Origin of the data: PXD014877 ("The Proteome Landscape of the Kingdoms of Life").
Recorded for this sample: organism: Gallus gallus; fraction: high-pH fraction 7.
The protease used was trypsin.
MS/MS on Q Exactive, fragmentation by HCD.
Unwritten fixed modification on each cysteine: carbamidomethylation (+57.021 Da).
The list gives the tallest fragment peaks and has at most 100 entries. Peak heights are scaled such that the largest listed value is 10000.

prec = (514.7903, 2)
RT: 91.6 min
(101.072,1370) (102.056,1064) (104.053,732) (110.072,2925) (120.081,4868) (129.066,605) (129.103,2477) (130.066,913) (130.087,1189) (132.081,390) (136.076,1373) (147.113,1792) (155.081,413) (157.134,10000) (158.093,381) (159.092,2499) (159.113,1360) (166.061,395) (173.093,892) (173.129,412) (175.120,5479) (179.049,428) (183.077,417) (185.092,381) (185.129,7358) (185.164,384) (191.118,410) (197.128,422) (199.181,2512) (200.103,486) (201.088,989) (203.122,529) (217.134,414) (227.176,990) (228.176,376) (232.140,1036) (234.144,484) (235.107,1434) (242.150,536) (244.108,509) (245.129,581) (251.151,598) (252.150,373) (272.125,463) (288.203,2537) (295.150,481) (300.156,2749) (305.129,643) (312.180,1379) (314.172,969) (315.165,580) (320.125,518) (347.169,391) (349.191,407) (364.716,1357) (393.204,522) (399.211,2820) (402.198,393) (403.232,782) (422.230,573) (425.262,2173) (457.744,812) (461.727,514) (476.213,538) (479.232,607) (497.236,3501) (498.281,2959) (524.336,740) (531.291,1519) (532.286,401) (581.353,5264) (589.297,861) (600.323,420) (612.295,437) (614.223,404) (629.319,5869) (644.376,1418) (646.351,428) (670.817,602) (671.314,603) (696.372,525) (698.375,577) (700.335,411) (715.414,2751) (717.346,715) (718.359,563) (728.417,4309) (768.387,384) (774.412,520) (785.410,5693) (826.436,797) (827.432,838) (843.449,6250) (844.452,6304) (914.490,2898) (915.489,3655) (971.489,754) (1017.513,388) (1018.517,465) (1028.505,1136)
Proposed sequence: LAEALQDLR [high, 99%]
Mods: none
Elemental formula: C44H77N13O15
Calculated mass: 1027.5662 Da
Precursor mass error: -0.2 ppm
Cleavages seen: 8 of 8
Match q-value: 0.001
Organism: Gallus gallus
Measured neutral mass: 1027.566 Da
Stretches of unproven order: none
Annotated peaks:
imm. Q: 101.072
imm. E: 102.056
a2+: 157.134
y1-NH3+: 158.093
y1+: 175.120
b2+: 185.129
AEA internal: 272.125
y2+: 288.203
b3+: 314.172
y3+: 403.232
y4+: 531.291
y5+: 644.376
y6+: 715.414
y7-H2O+: 826.436
y7-NH3+: 827.432
y7+: 844.452
y8+: 915.489
Apparently also in the isolation window: LADFGVLHR/2 at m/z 514.29, with b3+ 300.156, y2+ 312.180, y3+ 425.262, y4+ 524.336, y5+ 581.353, y7+ 843.449, y8+ 914.490